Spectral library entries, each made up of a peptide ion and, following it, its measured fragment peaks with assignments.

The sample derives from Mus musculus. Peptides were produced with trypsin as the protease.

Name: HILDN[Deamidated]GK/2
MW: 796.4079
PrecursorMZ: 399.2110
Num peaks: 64
101.071 5
102.055 10
110.072 100 imm H
116.071 5
120.081 24
126.055 4
129.102 92 y1-H2O+
130.086 52 y1-NH3+
136.076 53
138.066 7
141.102 4
144.081 6
147.113 58 y1+
158.092 5
159.092 6
175.119 27
178.134 9
183.113 7
186.123 7 y2-H2O+
197.127 4
199.107 6
204.134 50 y2+
207.113 18
221.103 6
223.155 71 a2+
227.102 15
244.165 7
249.097 6
249.124 5
251.150 37 b2+
255.097 5
258.143 8
298.139 16
310.174 9
319.161 32 y3+
326.134 50
346.224 8 b3-H2O+
364.234 4 b3+
373.210 15
381.230 9
390.201 12
397.206 11
407.193 5
425.203 54
434.187 8 y4+
434.238 8
435.235 5
458.235 7
471.724 7
472.218 4
479.262 11 b4+
522.238 7
529.259 7 y5-H2O+
547.272 22 y5+
553.352 8
569.258 7
594.284 8 b5+
651.289 5
660.354 12 y6+
666.276 5
683.307 6
693.334 5
694.336 9
695.338 10
Posterior probability: 99%

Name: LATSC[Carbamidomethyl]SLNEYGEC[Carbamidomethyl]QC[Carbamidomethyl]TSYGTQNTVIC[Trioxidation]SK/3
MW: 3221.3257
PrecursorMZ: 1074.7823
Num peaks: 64
126.055 5
129.102 11 y1-H2O+
130.086 20 y1-NH3+
133.043 9 imm C(cam)
136.076 14 imm Y
138.055 14
147.113 60 y1+
157.133 3 a2+
168.065 7
171.076 4
178.064 4
185.128 7 b2+
186.076 5
198.087 3
204.086 15
216.134 7 y2-H2O+
234.145 76 y2+
272.070 4
286.176 4 b3+
289.096 12 int C[Carbamidomethyl]Q
315.166 3 int SLN
326.146 3
331.107 5
347.102 5 int GEC[Carbamidomethyl]
355.198 4 b4-H2O+
366.138 5
367.131 4 y3-H2O+
385.138 100 y3+
387.138 3
416.251 4
430.176 3
498.221 47 y4+
502.231 3
515.228 4 b5-H2O+
583.289 5
584.263 4
597.292 9 y5+
601.297 3
602.264 6 b6-H2O+
620.273 4 b6+
696.367 5
697.345 6
698.339 11 y6+
714.373 4
715.348 8 b7-H2O+
733.354 5 b7+
734.320 5
792.318 3
795.363 3
812.379 8 y7+
830.376 3 b8-NH3+
847.396 5 b8+
860.413 3
958.438 4 b9-H2O+
959.418 4 b9-NH3+
976.438 12 b9+
1098.512 5 y10+
1121.501 4 b10-H2O+
1122.482 5 b10-NH3+
1139.500 5 b10+
1308.557 4
1325.568 5 b12+
1434.727 4
1435.732 8
Posterior probability: 90%

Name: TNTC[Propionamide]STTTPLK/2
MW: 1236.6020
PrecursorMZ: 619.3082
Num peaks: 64
104.017 5
113.035 9
119.082 4
129.066 23
129.102 15 y1-H2O+
130.087 13 y1-NH3+
147.059 15
147.113 34 y1+
153.066 6
171.077 13
172.070 8
181.061 10
183.149 8 int PL-CO
188.102 13 a2+
198.087 7 b2-H2O+
199.071 13 b2-NH3+
211.143 9 int PL
216.098 79 b2+
248.107 15 int TC[Propionamide]-CO
255.108 4
256.093 6
260.197 13 y2+
271.139 6
273.119 4
276.100 8 int TC[Propionamide]
282.108 4
289.149 4 a3+
299.135 10 b3-H2O+
300.117 6 b3-NH3+
302.167 4
317.145 19 b3+
339.237 7 y3-H2O+
357.249 100 y3+
359.126 5
363.133 4 int TC[Propionamide]S
373.171 3
428.159 8
445.186 4
446.171 11
450.243 8
458.296 17 y4+
461.240 4 y8++
481.240 12
529.204 4
547.214 4
559.342 13 y5+
559.776 13 y10-H2O++
579.779 5
601.298 6
601.785 6
610.299 7 p-H2O++
630.253 6
660.390 27 y6+
711.400 4
729.401 3
747.424 88 y7+
801.435 6
828.320 4
921.470 58 y8+
1004.503 5 y9-H2O+
1022.517 68 y9+
1032.498 4
1136.554 3 y10+
1147.532 9
Posterior probability: 90%